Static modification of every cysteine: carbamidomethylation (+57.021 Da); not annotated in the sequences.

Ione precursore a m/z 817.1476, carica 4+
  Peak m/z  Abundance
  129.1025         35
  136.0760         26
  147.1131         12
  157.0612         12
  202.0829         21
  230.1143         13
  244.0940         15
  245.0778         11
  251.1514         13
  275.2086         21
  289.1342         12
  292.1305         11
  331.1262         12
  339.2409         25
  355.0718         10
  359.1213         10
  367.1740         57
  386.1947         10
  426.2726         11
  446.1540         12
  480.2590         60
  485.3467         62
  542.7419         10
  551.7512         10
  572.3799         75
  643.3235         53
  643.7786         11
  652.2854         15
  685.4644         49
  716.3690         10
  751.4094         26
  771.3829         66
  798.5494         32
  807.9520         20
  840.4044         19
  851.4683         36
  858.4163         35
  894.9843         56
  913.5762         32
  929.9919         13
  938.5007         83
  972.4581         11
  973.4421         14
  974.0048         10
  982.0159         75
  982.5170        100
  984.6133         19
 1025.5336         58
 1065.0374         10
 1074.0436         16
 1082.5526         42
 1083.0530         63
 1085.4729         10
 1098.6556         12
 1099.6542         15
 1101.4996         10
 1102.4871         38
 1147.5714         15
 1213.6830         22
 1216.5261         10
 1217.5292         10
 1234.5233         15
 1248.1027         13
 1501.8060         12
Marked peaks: y1-H2O 129.10, immonium Y 136.08, y1 147.11, internal-NS 202.08, b2 230.11, internal-EN 244.09, internal-N(deam)E 245.08, internal-HL 251.15, y2 275.21, internal-CK 289.13, internal-YQ 292.13, internal-QSN(deam) 331.13, internal-PLK 339.24, internal-N(deam)EN 359.12, b3 367.17, b6^2+ 386.19, internal-SPLK 426.27, internal-SN(deam)EN 446.15, b4 480.26, y4 485.35, b9-H2O^2+ 542.74, b9^2+ 551.75, y5 572.38, b5 643.32, b11^2+ 652.29, y6 685.46, y13^2+ 751.41, b6 771.38, y7 798.55, y14^2+ 807.95, b7-H2O 840.40, y15^2+ 851.47, b7 858.42, y16^2+ 894.98, y8 913.58, y17-NH3^2+ 929.99, y17^2+ 938.50, b8 973.44, y18^2+ 982.02, y18^2+ iso1 982.52, y9 984.61, y19^2+ 1025.53, y20-NH3^2+ 1074.04, y20^2+ 1082.55, y20^2+ iso1 1083.05, y10 1098.66, y10 iso1 1099.65, b9 1102.49, y11 1213.68, b10 1216.53, b10 iso1 1217.53, b22^2+ 1234.52, y23^2+ 1248.10, y13 1501.81
Top candidate: TQHLYQSN(deam)ENSSSSSICKDNADLLSPLKK - fair, 80% / TQHLYQSNEN(deam)SSSSSICKDNADLLSPLKK - speculative, 20%
Taxon: Homo sapiens; Measured neutral mass: 3264.561 Da

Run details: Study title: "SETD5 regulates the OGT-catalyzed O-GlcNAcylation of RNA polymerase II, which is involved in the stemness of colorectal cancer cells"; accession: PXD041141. Sampled organism(s): Homo sapiens. Recorded for this sample: strain: HEK293T; material: cells, anti-FLAG immunoprecipitate (SETD5 gel band); genotype: Flag-SETD5 and OGT overexpression; treatment: Thiamet-G (OGA inhibitor); extract: anti-FLAG immunoprecipitation, in-gel tryptic digest. Proteins were proteolysed with trypsin. These are HCD spectra acquired on Orbitrap Fusion Lumos.